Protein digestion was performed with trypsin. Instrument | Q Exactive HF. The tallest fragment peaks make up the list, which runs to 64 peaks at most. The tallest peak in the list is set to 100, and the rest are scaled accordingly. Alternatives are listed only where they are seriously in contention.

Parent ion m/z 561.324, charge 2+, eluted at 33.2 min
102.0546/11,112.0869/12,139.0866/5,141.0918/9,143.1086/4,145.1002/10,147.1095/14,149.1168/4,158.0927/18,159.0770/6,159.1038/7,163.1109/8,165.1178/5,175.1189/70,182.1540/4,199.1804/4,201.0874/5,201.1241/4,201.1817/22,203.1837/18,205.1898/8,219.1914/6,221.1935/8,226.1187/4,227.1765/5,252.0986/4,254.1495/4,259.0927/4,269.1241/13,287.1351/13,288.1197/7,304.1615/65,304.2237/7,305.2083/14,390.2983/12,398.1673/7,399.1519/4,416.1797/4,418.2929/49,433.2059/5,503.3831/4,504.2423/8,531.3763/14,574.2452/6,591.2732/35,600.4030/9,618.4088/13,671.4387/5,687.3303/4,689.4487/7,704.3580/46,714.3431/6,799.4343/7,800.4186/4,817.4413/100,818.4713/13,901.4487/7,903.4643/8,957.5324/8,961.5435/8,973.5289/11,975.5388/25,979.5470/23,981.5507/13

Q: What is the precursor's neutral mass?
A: The m/z less the proton mass (1.00728), all multiplied by 2, is 1120.633 Da.

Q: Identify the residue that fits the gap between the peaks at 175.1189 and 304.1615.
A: They sit 129.0426 apart, and that matches glutamate (E) (residue mass 129.0426).

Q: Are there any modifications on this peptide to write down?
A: Yes, the peptide is modified: an iTRAQ 8-plex tag on the N-terminus.

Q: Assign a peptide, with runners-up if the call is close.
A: {"[+304.2054]-LLSAEER": "confident"}

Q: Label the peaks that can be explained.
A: 175.1189 y1; 304.1615 y2; 433.2059 y3; 504.2423 y4; 591.2732 y5; 704.3580 y6; 418.2929 b1; 531.3763 b2; 618.4088 b3; 689.4487 b4; 158.0927 y1-NH3; 287.1351 y2-NH3; 416.1797 y3-NH3; 574.2452 y5-NH3; 687.3303 y6-NH3; 600.4030 b3-H2O; 671.4387 b4-H2O; 390.2983 a1; 503.3831 a2; 159.0770 int. SA; 201.0874 int. AE; 201.1241 int. LS; 259.0927 int. EE; 288.1197 int. SAE; 102.0546 imm(E); 112.0869 imm(R-NH3)

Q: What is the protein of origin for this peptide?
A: Septin 4 (SEPTIN4, A0A8C2PDK7), residues 319 to 325; the same sequence is also encoded elsewhere (other genes: 2).

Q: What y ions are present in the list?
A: y1, y2, y3, y4, y5 and y6.